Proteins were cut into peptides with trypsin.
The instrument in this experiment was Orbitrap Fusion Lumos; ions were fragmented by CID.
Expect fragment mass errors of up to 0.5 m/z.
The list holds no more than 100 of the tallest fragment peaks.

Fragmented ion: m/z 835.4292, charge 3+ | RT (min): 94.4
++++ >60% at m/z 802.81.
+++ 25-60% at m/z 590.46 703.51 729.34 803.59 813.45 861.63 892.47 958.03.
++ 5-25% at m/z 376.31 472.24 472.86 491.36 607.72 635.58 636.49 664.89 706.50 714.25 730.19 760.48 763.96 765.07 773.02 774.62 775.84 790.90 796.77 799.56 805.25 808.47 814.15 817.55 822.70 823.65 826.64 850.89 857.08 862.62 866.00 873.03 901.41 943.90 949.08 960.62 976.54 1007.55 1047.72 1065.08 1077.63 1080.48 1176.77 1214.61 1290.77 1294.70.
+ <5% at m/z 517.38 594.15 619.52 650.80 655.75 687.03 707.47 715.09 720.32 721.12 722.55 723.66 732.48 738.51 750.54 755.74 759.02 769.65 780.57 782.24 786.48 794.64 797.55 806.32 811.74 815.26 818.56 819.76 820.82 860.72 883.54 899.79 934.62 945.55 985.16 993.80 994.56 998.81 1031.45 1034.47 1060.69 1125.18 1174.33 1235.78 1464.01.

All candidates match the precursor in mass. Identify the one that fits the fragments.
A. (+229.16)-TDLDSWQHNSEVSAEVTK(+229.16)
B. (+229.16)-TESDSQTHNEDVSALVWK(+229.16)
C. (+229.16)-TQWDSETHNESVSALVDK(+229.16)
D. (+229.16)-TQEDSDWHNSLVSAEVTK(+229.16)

C fits best.

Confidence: high
Fragment matches:
y1 376.31
y2 491.36
y3 590.46
b9^2 664.89
y4 703.51
b10^2 729.34
a4 732.48
b4 760.48
b11-H2O^2 763.96
b11^2 773.02
y5 774.62
b12-H2O^2 813.45
b13-H2O^2 857.08
y6 861.63
y6 13C 862.62
b13^2 866.00
y14^2 873.03
b14-H2O^2 892.47
b14^2 901.41
b15-H2O^2 949.08
b15^2 958.03
y7 960.62
b6 976.54
b16^2 1007.55
y8 1047.72
b17^2 1065.08
b7 1077.63
y9 1176.77
b8 1214.61
y10 1290.77